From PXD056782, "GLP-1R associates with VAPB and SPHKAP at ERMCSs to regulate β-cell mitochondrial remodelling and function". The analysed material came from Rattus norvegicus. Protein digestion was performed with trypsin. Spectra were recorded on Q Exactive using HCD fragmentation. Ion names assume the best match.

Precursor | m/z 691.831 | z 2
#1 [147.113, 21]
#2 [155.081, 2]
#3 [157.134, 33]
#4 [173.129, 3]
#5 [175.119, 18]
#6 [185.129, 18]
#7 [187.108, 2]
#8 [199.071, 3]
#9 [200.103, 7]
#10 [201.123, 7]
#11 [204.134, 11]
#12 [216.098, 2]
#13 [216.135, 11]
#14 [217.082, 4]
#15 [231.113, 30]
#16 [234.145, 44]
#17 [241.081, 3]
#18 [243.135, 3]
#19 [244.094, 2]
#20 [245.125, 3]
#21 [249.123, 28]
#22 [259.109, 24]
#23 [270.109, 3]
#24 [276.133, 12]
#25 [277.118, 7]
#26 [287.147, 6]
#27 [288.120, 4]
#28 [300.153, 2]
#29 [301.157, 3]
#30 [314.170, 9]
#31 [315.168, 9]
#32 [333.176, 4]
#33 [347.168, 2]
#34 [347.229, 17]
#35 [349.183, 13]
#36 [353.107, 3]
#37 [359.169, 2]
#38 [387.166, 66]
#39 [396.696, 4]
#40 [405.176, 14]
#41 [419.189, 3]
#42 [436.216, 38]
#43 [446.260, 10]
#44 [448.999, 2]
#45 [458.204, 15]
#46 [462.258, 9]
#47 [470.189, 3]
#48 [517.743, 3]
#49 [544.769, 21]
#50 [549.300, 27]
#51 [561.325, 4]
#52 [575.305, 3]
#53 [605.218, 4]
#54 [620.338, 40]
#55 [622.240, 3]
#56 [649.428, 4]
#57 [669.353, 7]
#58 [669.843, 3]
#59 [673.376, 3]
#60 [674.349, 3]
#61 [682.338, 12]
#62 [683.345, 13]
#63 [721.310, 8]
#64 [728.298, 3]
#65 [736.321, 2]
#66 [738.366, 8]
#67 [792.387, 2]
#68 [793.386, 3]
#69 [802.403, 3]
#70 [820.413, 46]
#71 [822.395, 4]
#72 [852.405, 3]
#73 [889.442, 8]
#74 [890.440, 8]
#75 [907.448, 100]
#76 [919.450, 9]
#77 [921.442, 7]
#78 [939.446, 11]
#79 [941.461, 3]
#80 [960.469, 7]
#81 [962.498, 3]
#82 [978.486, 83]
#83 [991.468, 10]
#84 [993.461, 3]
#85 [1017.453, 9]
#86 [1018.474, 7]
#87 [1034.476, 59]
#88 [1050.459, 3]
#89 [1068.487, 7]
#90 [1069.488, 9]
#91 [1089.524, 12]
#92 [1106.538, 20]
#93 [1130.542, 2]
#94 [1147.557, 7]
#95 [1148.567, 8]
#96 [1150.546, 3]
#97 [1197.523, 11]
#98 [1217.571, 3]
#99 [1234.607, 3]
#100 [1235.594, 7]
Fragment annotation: internal AL-CO 157.134, internal LS-CO 173.129, y1 175.119, internal AL 185.129, internal SE-H2O 199.071, internal QA 200.103, internal LS 201.123, internal SE 217.082, y2-NH3 245.125, a2 249.123, b2-H2O 259.109, internal ASE-H2O 270.109, internal FQ 276.133, b2 277.118, internal ASE 288.120, y3 349.183, b3-H2O 387.166, b3 405.176, y4-NH3 419.189, y4 436.216, b4-H2O 458.204, y11-H2O++ 544.769, y5 549.300, y6 620.338, y7-NH3 674.349, y8-H2O 802.403, y8 820.413, y9-H2O 889.442, y9-H2O iso1 890.440, y9 907.448, y10-H2O 960.469, y10 978.486, b10-NH3 1017.453, b10 1034.476, y11-NH3 1089.524, y11 1106.538, y12-H2O 1235.594
Suggested sequence: EFQASEAALSSSR
How sure: 99%
Elemental formula: C57H91N17O23; Bond coverage: 9 of 12; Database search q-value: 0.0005; Protein match: Kinesin-like protein KIFC1 (Kifc1, Q5XI63); Location: 274-286; Taxon: Rattus norvegicus; Precursor neutral mass: 1381.647 Da; Order not shown by the fragments: E1-F2, E6-A7